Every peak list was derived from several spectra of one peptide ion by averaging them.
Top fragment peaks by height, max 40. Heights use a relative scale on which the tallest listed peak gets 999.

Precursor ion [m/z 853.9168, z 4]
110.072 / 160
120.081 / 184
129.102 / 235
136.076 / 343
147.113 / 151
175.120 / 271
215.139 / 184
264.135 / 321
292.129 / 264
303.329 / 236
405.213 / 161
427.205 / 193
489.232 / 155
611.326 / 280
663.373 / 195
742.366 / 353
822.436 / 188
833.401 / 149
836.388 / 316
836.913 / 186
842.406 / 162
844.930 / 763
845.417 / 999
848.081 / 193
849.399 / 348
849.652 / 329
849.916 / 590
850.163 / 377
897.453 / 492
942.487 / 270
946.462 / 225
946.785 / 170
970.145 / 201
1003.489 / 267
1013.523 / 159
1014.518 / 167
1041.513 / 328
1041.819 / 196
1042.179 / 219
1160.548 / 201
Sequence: QYITALNIIHYM[Oxidation]HDKYSYEASLMALHDR
Confidence in the match: 0.90
Elemental formula: C153H230N40O45S2 | Calculated monoisotopic mass: 3411.6380 Da | Share of listed intensity explained: 44% | Taxon: Escherichia coli | Residues whose order the peaks leave open: Q1-Y2, T4-D14, K15-E19, S21-L22, A24-L25, H26-D27
Marked peaks: Imm-H at 110.072; Imm-Y at 136.076; y1 at 175.120; a2 at 264.135; b2 at 292.129; b3 at 405.213; y3 at 427.205; b4-NH3 at 489.232; y5 at 611.326; y6 at 742.366; y14-H2O++ at 833.401; y14++ at 842.406; parent-NH3++++ at 849.652; parent-NH3++++ isotope at 849.916; parent-NH3++++ 2nd isotope at 850.163; y8 at 942.487; y25+++ at 1003.489; y9 at 1013.523; y9 isotope at 1014.518

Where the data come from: Material from Escherichia coli was analysed. Ions fragmented via HCD.